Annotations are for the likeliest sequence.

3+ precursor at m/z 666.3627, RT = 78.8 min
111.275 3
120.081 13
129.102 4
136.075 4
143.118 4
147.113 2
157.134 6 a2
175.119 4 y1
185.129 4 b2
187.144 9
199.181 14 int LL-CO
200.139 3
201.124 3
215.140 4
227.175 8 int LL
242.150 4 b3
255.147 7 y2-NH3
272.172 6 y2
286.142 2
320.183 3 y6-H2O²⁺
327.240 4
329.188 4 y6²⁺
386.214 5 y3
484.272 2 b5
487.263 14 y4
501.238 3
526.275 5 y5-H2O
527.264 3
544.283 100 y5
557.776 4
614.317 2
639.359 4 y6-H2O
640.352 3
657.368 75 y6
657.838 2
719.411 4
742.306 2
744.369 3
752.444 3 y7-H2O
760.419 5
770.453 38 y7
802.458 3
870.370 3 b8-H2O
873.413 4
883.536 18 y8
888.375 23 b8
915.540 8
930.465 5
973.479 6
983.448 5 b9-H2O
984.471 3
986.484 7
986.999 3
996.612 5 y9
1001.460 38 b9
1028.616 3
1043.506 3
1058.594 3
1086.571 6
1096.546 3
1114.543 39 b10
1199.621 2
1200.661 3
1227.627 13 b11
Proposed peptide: IAGIEEC(cam)DLLLLIGTNPR (near certain)
Modifications: carbamidomethylation on C7; Elemental formula: C87H149N23O28S; Precursor error: -0.0 ppm; Order not shown by the fragments: I1-A2, I4-E5, E6-D8

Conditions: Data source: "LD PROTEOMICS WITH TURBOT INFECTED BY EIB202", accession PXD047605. Organism: Scophthalmus maximus. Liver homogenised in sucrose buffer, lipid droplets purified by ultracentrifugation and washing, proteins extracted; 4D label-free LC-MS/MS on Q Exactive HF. Sample conditions: material: liver lipid droplets; time: 48 hours post-injection; treatment: PBS injection (control). The digest was prepared with trypsin. Fragmentation: HCD; instrument: Q Exactive HF.